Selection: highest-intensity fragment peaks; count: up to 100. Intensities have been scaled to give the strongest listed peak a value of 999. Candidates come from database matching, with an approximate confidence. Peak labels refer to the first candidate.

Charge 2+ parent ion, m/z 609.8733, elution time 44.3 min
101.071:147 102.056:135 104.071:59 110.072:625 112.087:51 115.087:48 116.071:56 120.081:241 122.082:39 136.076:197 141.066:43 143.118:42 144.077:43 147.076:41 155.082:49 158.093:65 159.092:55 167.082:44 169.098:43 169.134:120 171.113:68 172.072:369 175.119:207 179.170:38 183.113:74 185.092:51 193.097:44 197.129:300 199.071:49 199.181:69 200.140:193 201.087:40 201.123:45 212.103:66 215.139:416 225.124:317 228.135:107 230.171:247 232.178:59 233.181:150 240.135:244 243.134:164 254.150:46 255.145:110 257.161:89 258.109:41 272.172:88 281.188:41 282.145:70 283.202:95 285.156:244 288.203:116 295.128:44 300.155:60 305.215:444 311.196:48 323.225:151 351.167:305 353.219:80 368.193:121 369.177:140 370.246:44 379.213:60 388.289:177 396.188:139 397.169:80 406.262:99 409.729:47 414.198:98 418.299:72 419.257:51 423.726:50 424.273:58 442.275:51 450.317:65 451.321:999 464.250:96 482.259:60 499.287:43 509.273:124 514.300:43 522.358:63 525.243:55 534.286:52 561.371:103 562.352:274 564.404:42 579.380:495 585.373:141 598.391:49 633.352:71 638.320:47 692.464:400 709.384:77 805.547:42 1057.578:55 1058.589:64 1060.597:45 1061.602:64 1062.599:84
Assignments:
mz,ion
451.321,y1
579.380,y2
305.215,whole tag
215.139,a2
692.464,y3
225.124,b2-H2O
562.352,y2-NH3
285.156,int(LGN)
243.134,b2
101.071,Imm-Q
396.188,b4-H2O
102.056,a1
509.273,b5-H2O
561.371,y2-H2O
414.198,b4
397.169,b4-NH3
282.145,b3-H2O
300.155,b3
805.547,y4
Best hit: ELGNIIQK[TMTpro]
Chance of being right: 0.99
Other candidates: nothing close
Modifications: a TMTpro tag on K8 | Elemental formula: C48[13C]7H96N12[15N]2O16 | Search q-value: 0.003 | Source protein: Methionine aminopeptidase 1 (METAP1, P53582) | Species: Homo sapiens | Neutral mass: 1217.732 Da | Order not shown by the fragments: E1-L2

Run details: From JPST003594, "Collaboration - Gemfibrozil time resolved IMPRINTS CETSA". The sample under study is from Homo sapiens. The digest was prepared with trypsin. Spectra from Q Exactive, fragmentation method HCD.